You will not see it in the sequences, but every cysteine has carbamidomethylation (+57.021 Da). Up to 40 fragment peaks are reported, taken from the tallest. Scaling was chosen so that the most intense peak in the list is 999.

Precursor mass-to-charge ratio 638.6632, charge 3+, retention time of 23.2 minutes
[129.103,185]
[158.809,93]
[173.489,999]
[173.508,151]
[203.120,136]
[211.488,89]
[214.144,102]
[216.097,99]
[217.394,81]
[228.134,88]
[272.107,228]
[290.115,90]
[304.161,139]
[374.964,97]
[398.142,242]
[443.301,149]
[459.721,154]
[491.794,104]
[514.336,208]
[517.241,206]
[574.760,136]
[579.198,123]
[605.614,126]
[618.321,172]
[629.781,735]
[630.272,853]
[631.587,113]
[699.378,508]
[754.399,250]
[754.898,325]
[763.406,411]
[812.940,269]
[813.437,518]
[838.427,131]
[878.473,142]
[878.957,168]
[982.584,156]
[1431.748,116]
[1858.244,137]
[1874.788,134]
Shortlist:
#1 ASMVQSQEAPKQDAPAKK: probable
PTMs: none | Calculated mass: 1912.9677 Da | Error: +0.1 ppm | Intensity explained: 41% | Source protein: Ribosome-binding protein 1 (Rrbp1, Q99PL5) | Residues: 813-830 | Precursor neutral mass: 1912.968 Da | Residues whose order the peaks leave open: A1-S2, S6-A9, P10-D13, P15-K18
Annotated peaks: 129.103 y1-H2O; 272.107 b3-H2O; 290.115 b3; 443.301 y4; 491.794 y9^2; 514.336 y5; 517.241 b5; 699.378 y13^2; 754.399 y14-H2O^2; 754.898 y14-NH3^2; 763.406 y14^2; 812.940 y15^2; 813.437 y15^2+i; 878.473 y16^2; 982.584 y9

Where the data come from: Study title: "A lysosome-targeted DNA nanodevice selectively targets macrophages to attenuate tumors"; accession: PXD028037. This one is from Mus musculus. The protein sample was treated with trypsin for digestion. The fragmentation method was HCD, and the measurements were made on Orbitrap Fusion Lumos.